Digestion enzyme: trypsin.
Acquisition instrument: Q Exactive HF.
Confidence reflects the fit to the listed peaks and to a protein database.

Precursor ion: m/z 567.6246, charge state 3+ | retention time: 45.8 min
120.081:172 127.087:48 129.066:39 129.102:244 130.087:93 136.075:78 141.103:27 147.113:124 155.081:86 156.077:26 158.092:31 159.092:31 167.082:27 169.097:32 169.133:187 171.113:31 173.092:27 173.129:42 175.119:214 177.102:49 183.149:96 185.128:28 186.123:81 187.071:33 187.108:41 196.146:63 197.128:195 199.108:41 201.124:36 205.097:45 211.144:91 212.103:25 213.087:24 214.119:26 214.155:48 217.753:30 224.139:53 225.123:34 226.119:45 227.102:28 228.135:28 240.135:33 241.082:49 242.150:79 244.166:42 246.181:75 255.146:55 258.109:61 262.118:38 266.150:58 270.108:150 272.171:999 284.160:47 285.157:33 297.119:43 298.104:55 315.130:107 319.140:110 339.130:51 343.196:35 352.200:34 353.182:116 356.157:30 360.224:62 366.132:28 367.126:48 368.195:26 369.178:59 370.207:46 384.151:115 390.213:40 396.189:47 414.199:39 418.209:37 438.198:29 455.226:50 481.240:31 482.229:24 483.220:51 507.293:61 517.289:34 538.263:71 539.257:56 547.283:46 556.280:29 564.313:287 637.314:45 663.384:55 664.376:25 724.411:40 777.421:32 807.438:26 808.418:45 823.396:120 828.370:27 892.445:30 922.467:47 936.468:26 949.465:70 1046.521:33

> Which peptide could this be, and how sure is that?
QLQEGVPGDNVGFNVK, probability 0.99

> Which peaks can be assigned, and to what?
147.113 [y1] | 246.181 [y2] | 360.224 [y3] | 507.293 [y4] | 564.313 [y5] | 663.384 [y6] | 777.421 [y7] | 892.445 [y8] | 949.465 [y9] | 1046.521 [y10] | 242.150 [b2] | 370.207 [b3] | 556.280 [b5] | 129.102 [y1-18] | 130.087 [y1-17] | 343.196 [y3-17] | 547.283 [y5-17] | 224.139 [b2-18] | 225.123 [b2-17] | 352.200 [b3-18] | 353.182 [b3-17] | 481.240 [b4-18] | 482.229 [b4-17] | 538.263 [b5-18] | 539.257 [b5-17] | 214.155 [a2] | 270.108 [internal PGD] | 297.119 [internal QEG-18] | 315.130 [internal QEG] | 319.140 [internal GFN] | 369.178 [internal VPGD] | 384.151 [internal PGDN] | 414.199 [internal QEGV] | 418.209 [internal NVGF] | 483.220 [internal PGDNV] | 120.081 [imm F]